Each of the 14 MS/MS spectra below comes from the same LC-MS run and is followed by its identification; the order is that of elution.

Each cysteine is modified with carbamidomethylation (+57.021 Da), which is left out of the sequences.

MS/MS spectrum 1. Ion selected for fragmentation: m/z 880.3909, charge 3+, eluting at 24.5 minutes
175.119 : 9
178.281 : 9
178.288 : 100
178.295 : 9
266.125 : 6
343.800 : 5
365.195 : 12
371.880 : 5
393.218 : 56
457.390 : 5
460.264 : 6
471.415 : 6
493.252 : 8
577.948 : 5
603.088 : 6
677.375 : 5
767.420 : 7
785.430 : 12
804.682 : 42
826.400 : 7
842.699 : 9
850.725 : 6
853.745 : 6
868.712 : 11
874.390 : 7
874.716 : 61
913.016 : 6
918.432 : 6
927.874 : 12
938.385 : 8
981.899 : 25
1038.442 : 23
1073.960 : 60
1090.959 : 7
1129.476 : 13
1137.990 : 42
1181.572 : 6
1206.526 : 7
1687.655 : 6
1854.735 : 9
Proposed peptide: LNHQAISATHCCECGDPIDERR
ID confidence: 90%
Mass error: +2.8 ppm
Cleavages seen: 10 of 21
Observed mass: 2638.151 Da
Fragment annotation: 175.119 (y1), 460.264 (y3), 785.430 (y6), 393.218 (y6^2), 938.385 (y15^2), 981.899 (y16^2), 1038.442 (y17^2), 1073.960 (y18^2), 1137.990 (y19^2), 1206.526 (y20^2), 804.682 (y20^3), 842.699 (y21^3), 365.195 (b3), 493.252 (b4), 677.375 (b6), 1854.735 (b16), 927.874 (b16^2), 767.420 (y6-H2O), 1129.476 (y19-NH3^2), 874.390 (precursor-H2O^3), 874.716 (precursor-NH3^3), 266.125 (internal HQ)

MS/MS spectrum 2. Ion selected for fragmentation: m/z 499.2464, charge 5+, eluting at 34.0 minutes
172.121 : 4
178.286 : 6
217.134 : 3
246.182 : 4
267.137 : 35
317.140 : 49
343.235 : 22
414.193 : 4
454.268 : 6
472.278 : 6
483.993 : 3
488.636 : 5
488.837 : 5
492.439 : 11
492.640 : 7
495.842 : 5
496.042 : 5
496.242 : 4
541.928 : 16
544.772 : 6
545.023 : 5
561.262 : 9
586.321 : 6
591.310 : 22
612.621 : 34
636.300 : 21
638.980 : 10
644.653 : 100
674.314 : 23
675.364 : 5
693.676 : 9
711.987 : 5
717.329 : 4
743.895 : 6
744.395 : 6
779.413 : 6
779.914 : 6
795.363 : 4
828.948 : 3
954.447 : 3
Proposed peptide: RCPFCDVAHGRPVAPDANEPVK
ID confidence: 99%
Mass error: +4.3 ppm
Cleavages seen: 14 of 21
Protein: Lipoyl synthase (lipA, P60718)
Observed mass: 2491.196 Da
Fragment annotation: 246.182 (y2), 343.235 (y3), 172.121 (y3^2), 472.278 (y4), 586.321 (y5), 675.364 (y13^2), 743.895 (y14^2), 779.413 (y15^2), 828.948 (y16^2), 591.310 (y17^3), 644.653 (y18^3), 693.676 (y19^3), 317.140 (b2), 414.193 (b3), 561.262 (b4), 541.928 (b14^3), 612.621 (b16^3), 636.300 (b17^3), 674.314 (b18^3), 717.329 (b19^3), 454.268 (y4-H2O), 495.842 (precursor-NH3^5), 496.042 (precursor-NH3^5+i), 496.242 (precursor-NH3^5+2i), 744.395 (y14^2+i), 779.914 (y15^2+i)

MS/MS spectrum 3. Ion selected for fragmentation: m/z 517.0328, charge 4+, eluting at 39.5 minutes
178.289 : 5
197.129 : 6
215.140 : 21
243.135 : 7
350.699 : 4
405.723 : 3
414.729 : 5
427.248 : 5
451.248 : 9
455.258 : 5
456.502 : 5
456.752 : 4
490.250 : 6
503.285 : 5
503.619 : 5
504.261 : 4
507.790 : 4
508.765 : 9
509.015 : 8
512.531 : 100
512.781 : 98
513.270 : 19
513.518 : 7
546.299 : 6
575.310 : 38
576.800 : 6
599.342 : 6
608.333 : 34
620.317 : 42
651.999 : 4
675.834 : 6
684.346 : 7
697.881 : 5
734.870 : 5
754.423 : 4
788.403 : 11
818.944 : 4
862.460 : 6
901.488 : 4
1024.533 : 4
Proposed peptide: EIVSELDKHIIGQDNAKR
ID confidence: 99%
Mass error: +2.8 ppm
Cleavages seen: 9 of 17
Protein: ATP-dependent protease ATPase subunit HslU (hslU, P0A6H6)
Observed mass: 2064.102 Da
Fragment annotation: 788.403 (y7), 901.488 (y8), 451.248 (y8^2), 507.790 (y9^2), 427.248 (y11^3), 697.881 (y12^2), 754.423 (y13^2), 503.285 (y13^3), 818.944 (y14^2), 546.299 (y14^3), 862.460 (y15^2), 575.310 (y15^3), 608.333 (y16^3), 456.502 (y16^4), 243.135 (b2), 215.140 (a2), 512.531 (precursor-H2O^4), 512.781 (precursor-NH3^4), 456.752 (y16^4+i), 503.619 (y13^3+i)

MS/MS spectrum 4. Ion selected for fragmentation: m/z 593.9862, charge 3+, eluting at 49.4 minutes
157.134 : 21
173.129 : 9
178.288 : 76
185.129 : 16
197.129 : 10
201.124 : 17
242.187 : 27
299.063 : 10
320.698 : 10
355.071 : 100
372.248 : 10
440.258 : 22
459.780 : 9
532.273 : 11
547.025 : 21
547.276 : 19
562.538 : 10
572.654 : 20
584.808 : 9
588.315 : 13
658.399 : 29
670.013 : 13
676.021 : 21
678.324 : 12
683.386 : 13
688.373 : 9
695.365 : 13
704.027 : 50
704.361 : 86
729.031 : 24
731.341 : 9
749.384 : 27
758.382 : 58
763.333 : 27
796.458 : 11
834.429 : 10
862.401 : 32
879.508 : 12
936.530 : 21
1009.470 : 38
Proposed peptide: M(ox)GAQVVELGPVNATIHK
ID confidence: 90%
Mass error: +1.0 ppm
Cleavages seen: 4 of 16
Protein: Succinyl-diaminopimelate desuccinylase (dapE, Q8XBE0)
Observed mass: 1778.937 Da
Fragment annotation: 683.386 (y6), 879.508 (y8), 440.258 (y8^2), 936.530 (y9), 731.341 (b7), 572.654 (precursor-CH4SO^3), 588.315 (precursor-NH3^3)

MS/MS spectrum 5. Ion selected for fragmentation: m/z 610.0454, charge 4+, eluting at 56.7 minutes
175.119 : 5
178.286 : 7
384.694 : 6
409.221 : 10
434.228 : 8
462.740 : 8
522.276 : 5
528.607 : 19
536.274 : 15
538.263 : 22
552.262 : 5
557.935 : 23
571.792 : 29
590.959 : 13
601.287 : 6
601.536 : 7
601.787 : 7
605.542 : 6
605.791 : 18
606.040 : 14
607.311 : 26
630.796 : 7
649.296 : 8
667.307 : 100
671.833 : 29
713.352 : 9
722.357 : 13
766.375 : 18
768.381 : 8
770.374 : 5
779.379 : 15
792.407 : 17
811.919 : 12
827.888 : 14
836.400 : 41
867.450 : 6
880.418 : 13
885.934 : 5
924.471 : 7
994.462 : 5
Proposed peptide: DHRPYVVGFAAETNNVEEYAR
ID confidence: 99%
Mass error: +2.7 ppm
Cleavages seen: 14 of 20
Protein: Coenzyme A biosynthesis bifunctional protein CoaBC (coaBC, P0ABQ0)
Observed mass: 2436.152 Da
Fragment annotation: 175.119 (y1), 409.221 (y3), 538.263 (y4), 667.307 (y5), 766.375 (y6), 880.418 (y7), 994.462 (y8), 768.381 (b6), 384.694 (b6^2), 867.450 (b7), 434.228 (b7^2), 924.471 (b8), 462.740 (b8^2), 536.274 (b9^2), 571.792 (b10^2), 607.311 (b11^2), 671.833 (b12^2), 722.357 (b13^2), 779.379 (b14^2), 836.400 (b15^2), 557.935 (b15^3), 885.934 (b16^2), 590.959 (b16^3), 649.296 (y5-H2O), 713.352 (b13-H2O^2), 770.374 (b14-H2O^2), 827.888 (b15-NH3^2), 605.542 (precursor-H2O^4), 605.791 (precursor-NH3^4), 606.040 (precursor-NH3^4+i)

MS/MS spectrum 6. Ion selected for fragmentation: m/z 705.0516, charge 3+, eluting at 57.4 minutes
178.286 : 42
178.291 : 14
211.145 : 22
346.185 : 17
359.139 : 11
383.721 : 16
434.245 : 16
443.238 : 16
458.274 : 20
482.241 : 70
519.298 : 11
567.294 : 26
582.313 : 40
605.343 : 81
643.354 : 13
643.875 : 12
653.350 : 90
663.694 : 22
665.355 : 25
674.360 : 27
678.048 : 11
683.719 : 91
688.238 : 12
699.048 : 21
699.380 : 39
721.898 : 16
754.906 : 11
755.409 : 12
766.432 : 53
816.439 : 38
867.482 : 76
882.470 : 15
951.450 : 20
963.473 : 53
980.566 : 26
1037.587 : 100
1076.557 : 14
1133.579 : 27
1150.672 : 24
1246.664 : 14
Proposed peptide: RSTIFPNM(ox)IGLTIAVHNGR
ID confidence: 99%
Mass error: +3.2 ppm
Cleavages seen: 11 of 18
Protein: Small ribosomal subunit protein uS19 (rpsS, P0A7U5)
Observed mass: 2112.133 Da
Fragment annotation: 346.185 (y3), 582.313 (y5), 653.350 (y6), 766.432 (y7), 383.721 (y7^2), 867.482 (y8), 434.245 (y8^2), 980.566 (y9), 1037.587 (y10), 519.298 (y10^2), 1150.672 (y11), 754.906 (y14^2), 458.274 (b4), 605.343 (b5), 816.439 (b7), 963.473 (b8), 482.241 (b8^2), 1076.557 (b9), 1133.579 (b10), 567.294 (b10^2), 1246.664 (b11), 674.360 (b12^2), 665.355 (b12-H2O^2), 721.898 (b13-H2O^2), 683.719 (precursor-CH4SO^3), 699.048 (precursor-H2O^3), 699.380 (precursor-NH3^3), 359.139 (internal PNM(ox)), 755.409 (y14^2+i)

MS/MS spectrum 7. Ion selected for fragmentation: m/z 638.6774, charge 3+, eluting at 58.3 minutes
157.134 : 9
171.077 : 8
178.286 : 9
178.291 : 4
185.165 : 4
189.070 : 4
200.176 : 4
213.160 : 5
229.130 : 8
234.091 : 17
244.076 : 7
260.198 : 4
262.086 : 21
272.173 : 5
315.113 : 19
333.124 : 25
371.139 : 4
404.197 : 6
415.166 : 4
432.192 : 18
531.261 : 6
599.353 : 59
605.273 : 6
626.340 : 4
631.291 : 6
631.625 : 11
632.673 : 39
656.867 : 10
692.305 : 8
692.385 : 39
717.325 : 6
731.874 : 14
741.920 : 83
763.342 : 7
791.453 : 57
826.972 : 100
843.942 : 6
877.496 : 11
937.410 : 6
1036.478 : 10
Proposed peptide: CTAVVADVRDPASVAAAIK
ID confidence: 90%
Mass error: +3.3 ppm
Cleavages seen: 8 of 18
Protein: Oxidoreductase UcpA (ucpA, Q8XBJ4)
Observed mass: 1913.010 Da
Fragment annotation: 260.198 (y2), 599.353 (y12^2), 656.867 (y13^2), 692.385 (y14^2), 741.920 (y15^2), 791.453 (y16^2), 826.972 (y17^2), 877.496 (y18^2), 262.086 (b2), 333.124 (b3), 432.192 (b4), 531.261 (b5), 717.325 (b7), 244.076 (b2-H2O), 315.113 (b3-H2O), 234.091 (a2), 404.197 (a4), 632.673 (precursor-H2O^3)
Likely interfering peptide: KGEM(ox)NFDVVIASPDAM(ox)R [z=3] - 605.273 (y5), 692.305 (y6), 763.342 (y7), 937.410 (b8), 1036.478 (b9)

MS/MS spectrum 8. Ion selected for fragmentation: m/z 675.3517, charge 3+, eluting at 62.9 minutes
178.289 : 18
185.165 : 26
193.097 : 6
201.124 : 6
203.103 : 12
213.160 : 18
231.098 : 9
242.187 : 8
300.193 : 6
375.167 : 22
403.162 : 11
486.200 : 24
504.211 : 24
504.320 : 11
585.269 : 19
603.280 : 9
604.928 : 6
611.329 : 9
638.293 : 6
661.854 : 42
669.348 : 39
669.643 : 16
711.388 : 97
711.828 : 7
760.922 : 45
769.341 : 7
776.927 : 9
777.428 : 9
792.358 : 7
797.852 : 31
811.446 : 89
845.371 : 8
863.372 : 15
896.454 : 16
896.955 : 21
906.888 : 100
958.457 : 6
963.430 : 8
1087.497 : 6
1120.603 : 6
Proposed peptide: (pyro)-QAGYTVVTTSSEQGKPLFK
ID confidence: 90%
Mass error: +3.5 ppm
Cleavages seen: 7 of 18
Protein: Uncharacterized tRNA/rRNA methyltransferase YfiF (yfiF, P0AGJ6)
Observed mass: 2023.033 Da
Fragment annotation: 504.320 (y4), 1120.603 (y10), 611.329 (y11^2), 661.854 (y12^2), 711.388 (y13^2), 760.922 (y14^2), 811.446 (y15^2), 403.162 (b4), 504.211 (b5), 603.280 (b6), 486.200 (b5-H2O), 585.269 (b6-H2O), 375.167 (a4), 669.348 (precursor-H2O^3), 201.124 (internal TV), 203.103 (internal TT)
Likely interfering peptide: VLSMGDFSTELCGGTHASR [z=3] - 213.160 (b2), 300.193 (b3), 845.371 (y8), 958.457 (y9), 1087.497 (y10)

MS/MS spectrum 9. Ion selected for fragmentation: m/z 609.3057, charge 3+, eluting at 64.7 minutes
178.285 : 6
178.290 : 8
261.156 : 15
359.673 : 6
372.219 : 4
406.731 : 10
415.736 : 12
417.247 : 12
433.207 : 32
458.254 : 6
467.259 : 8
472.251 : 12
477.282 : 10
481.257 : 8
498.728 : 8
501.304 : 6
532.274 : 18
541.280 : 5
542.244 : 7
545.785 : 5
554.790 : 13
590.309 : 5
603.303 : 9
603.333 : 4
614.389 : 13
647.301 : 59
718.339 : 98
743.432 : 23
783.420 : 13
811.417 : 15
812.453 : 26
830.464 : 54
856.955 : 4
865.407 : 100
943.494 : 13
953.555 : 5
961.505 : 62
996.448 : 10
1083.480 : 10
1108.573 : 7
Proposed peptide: KLSATLESMFADDGVNK
ID confidence: 99%
Mass error: +1.4 ppm
Cleavages seen: 10 of 16
Protein: 4-alpha-glucanotransferase (malQ, P15977)
Observed mass: 1824.895 Da
Fragment annotation: 261.156 (y2), 417.247 (y4), 532.274 (y5), 647.301 (y6), 718.339 (y7), 359.673 (y7^2), 865.407 (y8), 433.207 (y8^2), 996.448 (y9), 498.728 (y9^2), 1083.480 (y10), 542.244 (y10^2), 501.304 (b5), 614.389 (b6), 743.432 (b7), 372.219 (b7^2), 830.464 (b8), 415.736 (b8^2), 961.505 (b9), 481.257 (b9^2), 1108.573 (b10), 554.790 (b10^2), 590.309 (b11^2), 812.453 (b8-H2O), 406.731 (b8-H2O^2), 943.494 (b9-H2O), 472.251 (b9-H2O^2), 545.785 (b10-H2O^2), 603.303 (precursor-H2O^3)

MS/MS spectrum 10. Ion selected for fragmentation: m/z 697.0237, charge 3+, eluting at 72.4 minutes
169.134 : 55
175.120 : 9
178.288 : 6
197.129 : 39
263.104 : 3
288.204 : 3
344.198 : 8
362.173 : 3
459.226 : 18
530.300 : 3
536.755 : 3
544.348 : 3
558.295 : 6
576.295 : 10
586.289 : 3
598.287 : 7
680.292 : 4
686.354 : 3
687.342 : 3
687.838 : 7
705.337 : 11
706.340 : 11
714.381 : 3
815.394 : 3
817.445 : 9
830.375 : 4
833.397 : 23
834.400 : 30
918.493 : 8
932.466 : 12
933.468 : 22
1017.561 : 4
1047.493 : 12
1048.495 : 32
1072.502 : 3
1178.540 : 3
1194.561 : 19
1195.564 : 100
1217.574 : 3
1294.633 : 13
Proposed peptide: MQEEIAQLEVTGESGAGLVK
ID confidence: 90%
Mass error: +4.0 ppm
Cleavages seen: 5 of 19
Protein: Nucleoid-associated protein YbaB (ybaB, P0A8B7)
Observed mass: 2088.049 Da
Fragment annotation: 544.348 (y6), 817.445 (y9), 918.493 (y10), 1017.561 (y11), 830.375 (b7), 1072.502 (b9)

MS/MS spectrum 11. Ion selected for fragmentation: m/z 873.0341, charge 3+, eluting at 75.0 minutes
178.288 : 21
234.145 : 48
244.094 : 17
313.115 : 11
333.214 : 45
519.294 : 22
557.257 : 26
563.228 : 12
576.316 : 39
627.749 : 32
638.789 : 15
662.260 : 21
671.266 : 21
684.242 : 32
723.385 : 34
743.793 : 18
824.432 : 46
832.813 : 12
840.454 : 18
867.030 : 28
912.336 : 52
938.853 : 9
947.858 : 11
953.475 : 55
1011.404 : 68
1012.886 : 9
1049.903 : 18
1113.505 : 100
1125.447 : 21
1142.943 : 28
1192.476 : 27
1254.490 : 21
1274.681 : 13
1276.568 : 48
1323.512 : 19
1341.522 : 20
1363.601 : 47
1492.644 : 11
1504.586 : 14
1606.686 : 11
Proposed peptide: NDAMHDPMVNESYCETFGWVSK
ID confidence: 99%
Mass error: +3.3 ppm
Cleavages seen: 14 of 21
Protein: Phosphoribosylaminoimidazole-succinocarboxamide synthase (purC, P0A7D9)
Observed mass: 2616.080 Da
Fragment annotation: 234.145 (y2), 333.214 (y3), 519.294 (y4), 576.316 (y5), 723.385 (y6), 824.432 (y7), 953.475 (y8), 1113.505 (y9), 557.257 (y9^2), 1276.568 (y10), 638.789 (y10^2), 1363.601 (y11), 1492.644 (y12), 1606.686 (y13), 684.242 (b6), 912.336 (b8), 1011.404 (b9), 1125.447 (b10), 563.228 (b10^2), 1254.490 (b11), 627.749 (b11^2), 1341.522 (b12), 671.266 (b12^2), 1504.586 (b13), 832.813 (b14^2), 947.858 (b16^2), 1049.903 (b18^2), 1142.943 (b19^2), 1192.476 (b20^2), 1323.512 (b12-H2O), 662.260 (b12-H2O^2), 743.793 (b13-H2O^2), 938.853 (b16-H2O^2), 1012.886 (b17-NH3^2), 867.030 (precursor-H2O^3), 244.094 (internal NE)

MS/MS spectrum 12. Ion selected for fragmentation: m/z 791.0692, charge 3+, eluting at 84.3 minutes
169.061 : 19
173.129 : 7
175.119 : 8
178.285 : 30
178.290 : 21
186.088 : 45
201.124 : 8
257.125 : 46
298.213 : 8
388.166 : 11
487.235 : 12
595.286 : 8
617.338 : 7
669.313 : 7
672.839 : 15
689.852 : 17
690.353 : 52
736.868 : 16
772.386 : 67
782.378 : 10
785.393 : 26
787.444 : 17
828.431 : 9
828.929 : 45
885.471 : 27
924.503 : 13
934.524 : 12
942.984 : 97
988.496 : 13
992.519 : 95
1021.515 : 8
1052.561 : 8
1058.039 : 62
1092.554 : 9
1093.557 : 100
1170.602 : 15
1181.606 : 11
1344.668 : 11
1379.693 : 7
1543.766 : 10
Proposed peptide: GQAMVDLLAQYEQHGLQLNSR
ID confidence: 99%
Mass error: +4.5 ppm
Cleavages seen: 15 of 20
Protein: Nitrate reductase molybdenum cofactor assembly chaperone NarJ (narJ, P0AF27)
Observed mass: 2370.186 Da
Fragment annotation: 175.119 (y1), 617.338 (y5), 787.444 (y7), 924.503 (y8), 1052.561 (y9), 1181.606 (y10), 1344.668 (y11), 672.839 (y11^2), 736.868 (y12^2), 1543.766 (y13), 772.386 (y13^2), 828.929 (y14^2), 885.471 (y15^2), 942.984 (y16^2), 992.519 (y17^2), 1058.039 (y18^2), 1093.557 (y19^2), 186.088 (b2), 257.125 (b3), 388.166 (b4), 487.235 (b5), 828.431 (b8), 169.061 (b2-NH3), 785.393 (precursor-NH3^3), 298.213 (internal LLA)

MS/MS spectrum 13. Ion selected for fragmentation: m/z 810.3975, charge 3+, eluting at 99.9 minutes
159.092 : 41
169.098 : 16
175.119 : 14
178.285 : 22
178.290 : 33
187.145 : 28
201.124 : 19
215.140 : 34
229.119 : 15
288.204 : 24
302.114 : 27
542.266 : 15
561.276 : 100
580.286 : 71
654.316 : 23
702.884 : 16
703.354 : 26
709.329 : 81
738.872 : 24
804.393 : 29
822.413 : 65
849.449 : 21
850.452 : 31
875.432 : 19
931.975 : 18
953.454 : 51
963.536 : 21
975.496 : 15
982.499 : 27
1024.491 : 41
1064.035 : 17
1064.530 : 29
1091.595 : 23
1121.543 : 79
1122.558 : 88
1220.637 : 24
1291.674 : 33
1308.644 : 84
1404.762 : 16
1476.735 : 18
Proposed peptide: DIVYFHSLFWPAMLEGSNFR
ID confidence: 99%
Mass error: +1.3 ppm
Cleavages seen: 10 of 19
Protein: Methionine--tRNA ligase (metG, Q8X7E7)
Observed mass: 2428.171 Da
Fragment annotation: 175.119 (y1), 580.286 (y5), 709.329 (y6), 822.413 (y7), 953.454 (y8), 1024.491 (y9), 1121.543 (y10), 561.276 (y10^2), 654.316 (y11^2), 229.119 (b2), 975.496 (b8), 1122.558 (b9), 1308.644 (b10), 703.354 (b11^2), 1476.735 (b12), 738.872 (b12^2), 804.393 (b13^2), 201.124 (a2), 169.098 (internal PA), 542.266 (internal PAMLE), 159.092 (imm(W))

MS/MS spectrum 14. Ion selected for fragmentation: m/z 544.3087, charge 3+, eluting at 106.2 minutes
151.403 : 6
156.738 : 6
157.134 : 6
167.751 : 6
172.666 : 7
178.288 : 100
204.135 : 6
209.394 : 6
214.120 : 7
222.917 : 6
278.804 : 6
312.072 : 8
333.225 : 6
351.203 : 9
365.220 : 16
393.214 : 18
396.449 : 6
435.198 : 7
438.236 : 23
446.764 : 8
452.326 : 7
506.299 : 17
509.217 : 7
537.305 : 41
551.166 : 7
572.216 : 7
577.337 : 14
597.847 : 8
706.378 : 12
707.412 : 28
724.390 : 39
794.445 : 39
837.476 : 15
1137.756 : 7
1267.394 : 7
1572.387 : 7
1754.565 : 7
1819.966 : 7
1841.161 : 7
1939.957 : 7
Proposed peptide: EPAILAEISGIVSFGK
ID confidence: 90%
Mass error: +4.0 ppm
Cleavages seen: 7 of 15
Protein: DNA-directed RNA polymerase subunit beta' (rpoC, P0A8T8)
Observed mass: 1629.904 Da
Fragment annotation: 204.135 (y2), 351.203 (y3), 438.236 (y4), 537.305 (y5), 707.412 (y7), 794.445 (y8), 724.390 (b7), 837.476 (b8), 393.214 (b4-H2O), 506.299 (b5-H2O), 577.337 (b6-H2O), 706.378 (b7-H2O)

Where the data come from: The origin of the sample is Escherichia coli. Conditions of this sample: fraction: peptide SEC fraction 9. Protease for the digest: trypsin. Tandem mass spectra were obtained on Orbitrap Fusion Lumos by means of HCD fragmentation.